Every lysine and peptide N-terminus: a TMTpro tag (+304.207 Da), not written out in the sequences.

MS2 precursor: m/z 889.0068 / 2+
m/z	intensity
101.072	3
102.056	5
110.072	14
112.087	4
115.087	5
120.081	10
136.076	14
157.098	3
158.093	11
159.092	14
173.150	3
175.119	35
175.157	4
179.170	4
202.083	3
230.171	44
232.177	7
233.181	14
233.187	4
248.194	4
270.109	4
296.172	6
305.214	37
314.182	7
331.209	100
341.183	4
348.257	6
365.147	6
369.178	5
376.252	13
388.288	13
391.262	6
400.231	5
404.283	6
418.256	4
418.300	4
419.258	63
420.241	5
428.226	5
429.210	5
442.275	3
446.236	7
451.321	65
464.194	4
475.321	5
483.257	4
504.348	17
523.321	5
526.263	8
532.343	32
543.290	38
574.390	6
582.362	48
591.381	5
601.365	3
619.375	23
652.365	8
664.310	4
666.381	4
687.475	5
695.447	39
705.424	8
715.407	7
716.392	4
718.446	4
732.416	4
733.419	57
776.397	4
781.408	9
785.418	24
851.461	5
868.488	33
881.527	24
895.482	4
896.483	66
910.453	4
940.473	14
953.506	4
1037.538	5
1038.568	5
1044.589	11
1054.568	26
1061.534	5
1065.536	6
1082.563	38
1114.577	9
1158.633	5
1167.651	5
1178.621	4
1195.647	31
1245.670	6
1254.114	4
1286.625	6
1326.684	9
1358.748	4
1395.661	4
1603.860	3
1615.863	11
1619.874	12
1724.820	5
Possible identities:
1. NLSNYWLMK | confident, 99%
Mods: only the fixed ones
Monoisotopic mass: 1775.9890 Da
Bonds covered: 8 of 8
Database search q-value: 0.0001
Stretches of unproven order: none
Annotated peaks:
136.076,imm. Y
159.092,imm. W
202.083,SN internal
305.214,tag ion
365.147,SNY internal
391.262,a1
419.258,b1
451.321,y1
464.194,NYW internal
504.348,a2
532.343,b2
582.362,y2
591.381,a3
601.365,b3-H2O
619.375,b3
695.447,y3
705.424,a4
715.407,b4-H2O
716.392,b4-NH3
733.419,b4
868.488,a5
881.527,y4
896.483,b5
1044.589,y5
1054.568,a6
1065.536,b6-NH3
1082.563,b6
1158.633,y6
1167.651,a7
1178.621,b7-NH3
1195.647,b7
1245.670,y7
1326.684,b8
1358.748,y8

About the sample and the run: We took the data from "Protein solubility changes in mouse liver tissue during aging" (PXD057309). The biological material was derived from Mus musculus. Protease used: trypsin. Precursors were fragmented using HCD; instrument: Orbitrap Exploris 480.